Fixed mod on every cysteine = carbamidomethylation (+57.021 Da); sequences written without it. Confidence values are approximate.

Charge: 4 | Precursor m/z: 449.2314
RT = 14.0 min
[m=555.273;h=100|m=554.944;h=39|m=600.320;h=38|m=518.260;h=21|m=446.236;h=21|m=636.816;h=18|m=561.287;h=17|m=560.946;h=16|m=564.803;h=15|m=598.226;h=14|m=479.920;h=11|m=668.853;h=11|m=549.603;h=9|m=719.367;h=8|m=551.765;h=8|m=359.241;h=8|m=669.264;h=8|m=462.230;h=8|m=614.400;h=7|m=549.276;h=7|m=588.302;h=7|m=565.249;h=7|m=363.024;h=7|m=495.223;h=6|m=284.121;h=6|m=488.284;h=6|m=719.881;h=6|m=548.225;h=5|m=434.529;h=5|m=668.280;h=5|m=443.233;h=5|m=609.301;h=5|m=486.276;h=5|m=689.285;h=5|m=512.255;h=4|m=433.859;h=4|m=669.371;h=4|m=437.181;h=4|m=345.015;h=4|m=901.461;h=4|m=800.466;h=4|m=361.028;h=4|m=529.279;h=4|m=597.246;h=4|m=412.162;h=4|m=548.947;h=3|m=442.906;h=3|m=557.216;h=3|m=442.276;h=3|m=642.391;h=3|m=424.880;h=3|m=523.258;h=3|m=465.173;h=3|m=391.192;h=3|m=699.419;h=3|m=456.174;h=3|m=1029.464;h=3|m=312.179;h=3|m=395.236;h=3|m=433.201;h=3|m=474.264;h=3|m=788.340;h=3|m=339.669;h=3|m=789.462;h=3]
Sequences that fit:
* LQDTHAARPANMEALR 0.99
Molecular formula: C74H124N26O24S
Calculated monoisotopic mass: 1792.9002 Da
Bond coverage: 11 of 15
From protein: Uncharacterized protein (MXAN_5626, Q1D0Q8)
Location: 132-147
Protein's organism: Myxococcus xanthus
Cleavage: one end was not made by the enzyme
Order not shown by the fragments: P9-N11, A14-R16
Explained peaks: 359.241 y3; 446.236 y12³⁺; 479.920 y13³⁺; 488.284 y4; 518.260 y14³⁺; 529.279 y9²⁺; 560.946 y15³⁺; 564.803 y10²⁺; 588.302 b11²⁺; 600.320 y11²⁺; 668.853 y12²⁺; 719.367 y13²⁺; 901.461 y8

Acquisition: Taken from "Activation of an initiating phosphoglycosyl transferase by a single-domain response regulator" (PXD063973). The sample is from Myxococcus xanthus DK 1622. Sample details: strain: DK1622 background; material: cells. Protein cleavage by trypsin. The instrument was Orbitrap Exploris 480, and the fragmentation method was HCD.